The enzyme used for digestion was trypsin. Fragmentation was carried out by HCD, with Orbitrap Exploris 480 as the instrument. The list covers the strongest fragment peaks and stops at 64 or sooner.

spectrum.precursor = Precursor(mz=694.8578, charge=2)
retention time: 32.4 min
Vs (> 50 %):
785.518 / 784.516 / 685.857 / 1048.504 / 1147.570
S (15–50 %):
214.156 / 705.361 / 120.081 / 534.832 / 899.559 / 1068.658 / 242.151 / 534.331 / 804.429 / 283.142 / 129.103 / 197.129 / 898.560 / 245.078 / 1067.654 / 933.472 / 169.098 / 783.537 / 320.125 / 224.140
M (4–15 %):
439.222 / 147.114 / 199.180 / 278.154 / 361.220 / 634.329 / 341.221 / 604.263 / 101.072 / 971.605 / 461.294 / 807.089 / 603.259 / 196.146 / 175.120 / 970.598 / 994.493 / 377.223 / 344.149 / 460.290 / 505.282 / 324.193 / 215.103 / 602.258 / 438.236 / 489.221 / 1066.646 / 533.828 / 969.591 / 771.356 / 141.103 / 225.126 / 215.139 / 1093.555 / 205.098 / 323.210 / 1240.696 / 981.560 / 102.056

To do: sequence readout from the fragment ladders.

The precursor, m/z 694.8578 with charge state 2+, has neutral mass 1387.701 Da.

y series, C-terminal residue first, counted from water plus a proton (19.018):
y1 147.114: +128.096 = K
y2 278.154: +131.040 = M
y3 377.223: +99.069 = V
y4 505.282: +128.059 = Q
y5 634.329: +129.047 = E
y6 705.361: +71.032 = A
y7 804.429: +99.068 = V
y8 933.472: +129.043 = E
y9 1048.504: +115.032 = D
y10 1147.570: +99.066 = V
Mass difference, last y ion to MH+: 241.14 = perhaps L/I + Q (order unknown)

b series, N-terminal end first, starting from the mass of a proton (1.007):
b2 242.151: +241.144 = perhaps L/I + Q (order unknown)
b3 341.221: +99.070 = V

So far the sequence reads [241.144 Da]VDEVAEQVMK, with masses in place of the unread parts.

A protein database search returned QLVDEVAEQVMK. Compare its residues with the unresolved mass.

QL weighs 241.143, for the gap of 241.144.
Calculated mass 1387.702 Da; observed 1387.701 Da.

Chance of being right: 99%
Fragment assignments:
m/z 101.072: a1
m/z 102.056: imm(E)
m/z 129.103: y1-H2O
m/z 147.114: y1
m/z 214.156: a2
m/z 215.103: internal VD
m/z 224.140: b2-H2O
m/z 225.126: b2-NH3
m/z 242.151: b2
m/z 245.078: internal DE
m/z 278.154: y2
m/z 323.210: b3-H2O
m/z 324.193: b3-NH3
m/z 341.221: b3
m/z 344.149: internal VDE
m/z 377.223: y3
m/z 438.236: b4-H2O
m/z 439.222: b4-NH3
m/z 505.282: y4
m/z 634.329: y5
m/z 685.857: parent-H2O^2
m/z 705.361: y6
m/z 804.429: y7
m/z 933.472: y8
m/z 994.493: b9-H2O
m/z 1048.504: y9
m/z 1093.555: b10-H2O
m/z 1147.570: y10